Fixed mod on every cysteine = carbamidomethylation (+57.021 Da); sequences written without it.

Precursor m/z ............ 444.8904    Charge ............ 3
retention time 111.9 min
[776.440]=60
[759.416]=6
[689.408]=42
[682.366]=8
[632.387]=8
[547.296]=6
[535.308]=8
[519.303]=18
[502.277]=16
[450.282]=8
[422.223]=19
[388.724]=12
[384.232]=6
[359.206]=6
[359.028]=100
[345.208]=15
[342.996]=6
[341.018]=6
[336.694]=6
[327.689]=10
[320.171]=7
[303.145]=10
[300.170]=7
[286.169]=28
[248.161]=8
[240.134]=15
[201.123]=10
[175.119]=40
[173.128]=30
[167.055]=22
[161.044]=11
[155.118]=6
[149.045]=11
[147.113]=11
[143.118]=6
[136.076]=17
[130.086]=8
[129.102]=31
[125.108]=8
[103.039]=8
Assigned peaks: y1+ 147.113; y2+ 248.161; y4+ 422.223; y5+ 535.308; b2+ 320.171; y1-H2O+ 129.102; y1-NH3+ 130.086; b2-NH3+ 303.145; b4-H3PO4+ 502.277; b5-H3PO4++ 300.170; imm Y 136.076
Call: YRLS[Phospho]PTLSSTK
Confidence: confident, 98%
Not ruled out: nothing close
PTMs: phosphorylation on S4
Molecular formula: C55H94N15O21P
Precursor mass error: +0.6 ppm
Share of listed intensity explained: 22%
Bonds covered: 5 of 10
Source protein: Microcephalin (MCPH1, Q8NEM0)
Taxon: Homo sapiens
Observed mass: 1331.649 Da
Order not fixed by the main ion series: Y1-R2, L3-T6

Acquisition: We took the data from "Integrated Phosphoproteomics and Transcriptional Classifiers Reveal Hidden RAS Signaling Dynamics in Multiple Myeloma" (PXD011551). The sample is from Homo sapiens. Sample details: health: multiple myeloma; strain: AMO-1; extract: phosphopeptide enrichment (Fe3+-IMAC). Proteolysis was carried out with trypsin. Instrument and fragmentation method: Q Exactive Plus, HCD.